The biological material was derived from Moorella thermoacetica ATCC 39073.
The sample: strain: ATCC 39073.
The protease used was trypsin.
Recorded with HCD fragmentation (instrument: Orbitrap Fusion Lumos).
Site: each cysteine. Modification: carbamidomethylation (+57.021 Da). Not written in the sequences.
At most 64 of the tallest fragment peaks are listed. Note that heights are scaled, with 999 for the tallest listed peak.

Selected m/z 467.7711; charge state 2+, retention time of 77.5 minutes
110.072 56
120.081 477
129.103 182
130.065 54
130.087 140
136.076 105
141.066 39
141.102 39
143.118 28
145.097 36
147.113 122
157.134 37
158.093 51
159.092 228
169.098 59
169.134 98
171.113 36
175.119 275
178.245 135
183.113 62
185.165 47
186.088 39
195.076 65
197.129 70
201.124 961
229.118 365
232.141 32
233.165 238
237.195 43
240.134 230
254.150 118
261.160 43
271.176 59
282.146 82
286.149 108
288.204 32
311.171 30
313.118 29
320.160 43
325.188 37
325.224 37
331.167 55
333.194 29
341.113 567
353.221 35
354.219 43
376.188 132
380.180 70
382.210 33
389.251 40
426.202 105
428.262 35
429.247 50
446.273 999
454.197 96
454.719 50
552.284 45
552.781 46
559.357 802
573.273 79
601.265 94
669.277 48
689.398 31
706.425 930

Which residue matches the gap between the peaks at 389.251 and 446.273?
A residue mass of 57.021, that of glycine (G), matches the observed gap of 57.022.

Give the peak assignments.
175.119 [y1 +R], 288.204 [y2 +L], 389.251 [y3 +T], 446.273 [y4 +G], 559.357 [y5 +I], 706.425 [y6 +F], 229.118 [b2 +DL], 376.188 [b3 +F], 158.093 [y1-NH3], 271.176 [y2-NH3], 428.262 [y4-H2O], 429.247 [y4-NH3], 689.398 [y6-NH3], 201.124 [a2], 143.118 [internal IG-CO], 171.113 [internal IG], 233.165 [internal LF-CO], 261.160 [internal LF], 120.081 [F immonium]

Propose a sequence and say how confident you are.
#1 DLFIGTLR, probability 99%

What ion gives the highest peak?
Identity of m/z 446.273: y4 - the last 4 residues (GTLR), charge 1+.